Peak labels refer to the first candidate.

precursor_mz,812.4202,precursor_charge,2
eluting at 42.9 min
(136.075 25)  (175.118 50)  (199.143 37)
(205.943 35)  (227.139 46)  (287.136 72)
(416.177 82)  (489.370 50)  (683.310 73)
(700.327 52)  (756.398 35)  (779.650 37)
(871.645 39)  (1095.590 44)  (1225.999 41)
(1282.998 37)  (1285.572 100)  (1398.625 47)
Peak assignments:
175.118: y1 +R
1095.590: y10
287.136: b2 +(+57.02)-TQ
416.177: b3 +E
700.327: b6 +LNG
683.310: b6-NH3
Top candidate: (+57.02)-TQELNGIPPEAIER (40%)

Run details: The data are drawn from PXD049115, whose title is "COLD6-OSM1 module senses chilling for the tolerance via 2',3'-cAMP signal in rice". Biological source: Oryza sativa. Experimental condition: material: seedling; genotype: COLD6ind-GFP transgenic; treatment: chilling 4 °C; time: 1 h chilling, three-leaf stage; extract: anti-GFP co-immunoprecipitation. Proteins were subjected to digestion with trypsin. The peptide ions were fragmented by HCD; the mass spectrometer was Orbitrap Fusion Lumos.